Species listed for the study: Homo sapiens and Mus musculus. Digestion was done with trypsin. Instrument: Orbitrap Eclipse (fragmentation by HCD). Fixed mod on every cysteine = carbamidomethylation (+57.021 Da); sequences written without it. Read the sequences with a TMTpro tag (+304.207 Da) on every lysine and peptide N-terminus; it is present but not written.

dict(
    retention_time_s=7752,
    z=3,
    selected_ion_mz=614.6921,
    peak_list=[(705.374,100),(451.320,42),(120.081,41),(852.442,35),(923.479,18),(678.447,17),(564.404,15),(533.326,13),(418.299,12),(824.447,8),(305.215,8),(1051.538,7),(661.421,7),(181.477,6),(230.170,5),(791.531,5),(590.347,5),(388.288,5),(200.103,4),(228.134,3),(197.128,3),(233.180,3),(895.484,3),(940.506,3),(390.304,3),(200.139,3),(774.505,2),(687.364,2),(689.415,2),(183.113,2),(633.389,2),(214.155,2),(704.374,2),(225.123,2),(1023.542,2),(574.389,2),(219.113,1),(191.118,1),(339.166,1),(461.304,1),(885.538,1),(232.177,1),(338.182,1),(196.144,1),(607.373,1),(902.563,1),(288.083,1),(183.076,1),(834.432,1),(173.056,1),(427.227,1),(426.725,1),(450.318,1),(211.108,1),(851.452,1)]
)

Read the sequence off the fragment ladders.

Precursor at m/z 614.6921 and 3+, hence neutral mass 1841.054 Da.

Reading from the C-terminal end, the y series starts at water plus a proton (19.018):
y1 451.320: +432.302 = K(+304.21)
y2 564.404: +113.084 = L/I
y3 678.447: +114.043 = N
y4 791.531: +113.084 = L/I
Mass difference, last y ion to MH+: 1050.53 = unidentified residues

b series read N-terminus first; origin at a proton (1.007):
b1 418.299: +417.292 = L/I with the terminal +304.21
b2 533.326: +115.027 = maybe D
b3 590.347: +57.021 = G
b4 705.374: +115.027 = D
b5 852.442: +147.068 = F
b6 923.479: +71.037 = A
b7 1051.538: +128.059 = Q

The steps fix L<gap 115.027>GDFAQLNLK, where a mass stands for residues that they leave open. L is written for L/I.

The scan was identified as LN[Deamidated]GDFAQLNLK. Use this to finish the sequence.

115.027 Da is N[Deamidated], whose residues add up to 115.027.
Its calculated mass is 1841.054 Da, and the precursor gives 1841.054.

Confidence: secure, 99%
Fragment assignments:
120.081 Imm-F
173.056 N[Deamidated]G internal
191.118 FA-CO internal
200.103 AQ internal
200.139 LN-CO internal
219.113 FA internal
228.134 LN internal
288.083 N[Deamidated]GD internal
305.215 cleaved tag
390.304 a1+
418.299 b1+
427.227 AQLN internal
451.320 y1+
533.326 b2+
564.404 y2+
590.347 b3+
661.421 y3-NH3+
678.447 y3+
687.364 b4-H2O+
704.374 y10-NH3++
705.374 b4+
774.505 y4-NH3+
791.531 y4+
824.447 a5+
834.432 b5-H2O+
852.442 b5+
895.484 a6+
902.563 y5-NH3+
923.479 b6+
1023.542 a7+
1051.538 b7+